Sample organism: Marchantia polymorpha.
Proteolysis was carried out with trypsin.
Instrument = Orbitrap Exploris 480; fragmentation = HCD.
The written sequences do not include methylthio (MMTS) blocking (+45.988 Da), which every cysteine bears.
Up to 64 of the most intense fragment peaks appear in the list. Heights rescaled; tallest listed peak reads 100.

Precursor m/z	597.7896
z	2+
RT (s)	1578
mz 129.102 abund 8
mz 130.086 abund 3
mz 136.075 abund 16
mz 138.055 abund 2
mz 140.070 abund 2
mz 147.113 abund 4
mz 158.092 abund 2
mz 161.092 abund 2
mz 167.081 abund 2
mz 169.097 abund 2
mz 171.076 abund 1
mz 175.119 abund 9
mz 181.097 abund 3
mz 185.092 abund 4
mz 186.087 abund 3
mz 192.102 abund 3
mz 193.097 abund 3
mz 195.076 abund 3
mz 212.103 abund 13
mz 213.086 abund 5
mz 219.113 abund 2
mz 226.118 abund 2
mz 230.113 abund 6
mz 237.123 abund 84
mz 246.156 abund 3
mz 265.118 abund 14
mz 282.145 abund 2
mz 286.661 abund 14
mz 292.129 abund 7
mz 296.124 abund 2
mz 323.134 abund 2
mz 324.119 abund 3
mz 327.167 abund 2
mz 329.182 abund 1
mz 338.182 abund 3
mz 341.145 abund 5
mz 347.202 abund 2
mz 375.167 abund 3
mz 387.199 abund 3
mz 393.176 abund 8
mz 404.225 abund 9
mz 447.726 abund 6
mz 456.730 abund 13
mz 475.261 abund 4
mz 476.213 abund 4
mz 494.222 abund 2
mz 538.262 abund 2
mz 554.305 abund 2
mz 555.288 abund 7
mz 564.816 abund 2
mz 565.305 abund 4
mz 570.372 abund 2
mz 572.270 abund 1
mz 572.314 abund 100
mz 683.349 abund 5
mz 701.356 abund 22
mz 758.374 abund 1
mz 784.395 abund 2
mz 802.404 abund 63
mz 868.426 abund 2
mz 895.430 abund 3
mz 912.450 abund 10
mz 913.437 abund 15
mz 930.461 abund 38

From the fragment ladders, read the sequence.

The 2+ precursor at m/z 597.7896 corresponds to a neutral mass of 1193.565 Da.

y ions read from the C-terminal end; the starting point is water plus a proton (19.018):
y1 175.119: +156.101 = R
y2 246.156: +71.037 = A
y3 347.202: +101.046 = T
y4 404.225: +57.023 = G
y5 475.261: +71.036 = A
y6 572.314: +97.053 = P
y7 701.356: +129.042 = E
y8 802.404: +101.048 = T
y9 930.461: +128.057 = Q
The whole peptide (MH+) lies 264.11 above the last y ion, matching a gap that could be T + Y

b series, read from the N-terminus, beginning at a proton (1.007):
b2 265.118: +264.111 = a gap that could be T + Y
b3 393.176: +128.058 = Q
b4 494.222: +101.046 = T

Combined: [264.111 Da]QTEPAGTAR. These steps give only the mass of each gap.

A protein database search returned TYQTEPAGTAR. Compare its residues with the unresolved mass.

264.111 Da is TY, whose residues add up to 264.111.
The whole peptide comes to 1193.568 Da, against 1193.565 measured.

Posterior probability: 99%
Peak identities:
572.314  y6
237.123  a2
802.404  y8
930.461  y9
701.356  y7
136.075  Y immonium
913.437  y9-NH3
286.661  y6^2
265.118  b2
212.103  int(QT-H2O)
456.730  y9-H2O^2
912.450  y9-H2O
175.119  y1
404.225  y4
393.176  b3
292.129  int(YQ)
555.288  y6-NH3
230.113  int(QT)
683.349  y7-H2O
475.261  y5
476.213  b4-H2O
246.156  y2
375.167  b3-H2O
387.199  y4-NH3
327.167  int(PAGT)
494.222  b4
169.097  int(PA)
538.262  y10-H2O^2
784.395  y8-H2O
554.305  y6-H2O
158.092  y1-NH3
226.118  int(PAG)
347.202  y3